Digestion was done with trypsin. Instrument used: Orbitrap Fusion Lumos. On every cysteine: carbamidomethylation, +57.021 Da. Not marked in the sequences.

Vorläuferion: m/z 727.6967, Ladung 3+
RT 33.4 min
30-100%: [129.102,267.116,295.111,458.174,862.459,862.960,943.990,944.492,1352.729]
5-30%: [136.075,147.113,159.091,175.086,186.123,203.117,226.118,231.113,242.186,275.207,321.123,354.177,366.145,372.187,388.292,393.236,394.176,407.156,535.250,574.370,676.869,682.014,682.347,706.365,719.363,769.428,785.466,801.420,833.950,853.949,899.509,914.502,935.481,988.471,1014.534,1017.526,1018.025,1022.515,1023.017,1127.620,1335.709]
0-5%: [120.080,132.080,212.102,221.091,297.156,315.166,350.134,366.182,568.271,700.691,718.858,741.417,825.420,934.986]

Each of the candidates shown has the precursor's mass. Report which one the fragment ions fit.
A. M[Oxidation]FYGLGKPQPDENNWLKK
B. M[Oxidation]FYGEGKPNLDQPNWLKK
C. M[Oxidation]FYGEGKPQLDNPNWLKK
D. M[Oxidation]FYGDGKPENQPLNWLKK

The answer is C, M[Oxidation]FYGEGKPQLDNPNWLKK. Ion types: b and y; matched: 10 for A, 15 for B, 18 for C and 10 for D.

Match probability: 0.99
Annotation: {"120.08": "imm F", "129.10": "y1-H2O", "136.08": "imm Y", "147.11": "y1", "159.09": "imm W", "186.12": "internal GK", "212.10": "internal NP", "221.09": "internal YG", "226.12": "internal PQ", "231.11": "b2-CH4SO", "242.19": "internal LK", "267.12": "a2", "275.21": "y2", "295.11": "b2", "297.16": "internal EGK-H2O", "315.17": "internal EGK", "350.13": "internal YGE", "372.19": "internal GEGK", "388.29": "y3", "393.24": "y6++", "394.18": "b3-CH4SO", "407.16": "internal YGEG", "458.17": "b3", "568.27": "internal PQLDN", "574.37": "y4", "676.87": "y11++", "706.37": "precursor-CH4SO+++", "769.43": "y13++", "785.47": "y6", "833.95": "y14++", "853.95": "y15-NH3++", "862.46": "y15++", "862.96": "y15++ 13C", "899.51": "y7", "934.99": "y16-H2O++", "935.48": "y16-NH3++", "943.99": "y16++", "944.49": "y16++ 13C", "1014.53": "y8", "1017.53": "y17++", "1018.03": "y17++ 13C", "1127.62": "y9", "1335.71": "y11-NH3", "1352.73": "y11"}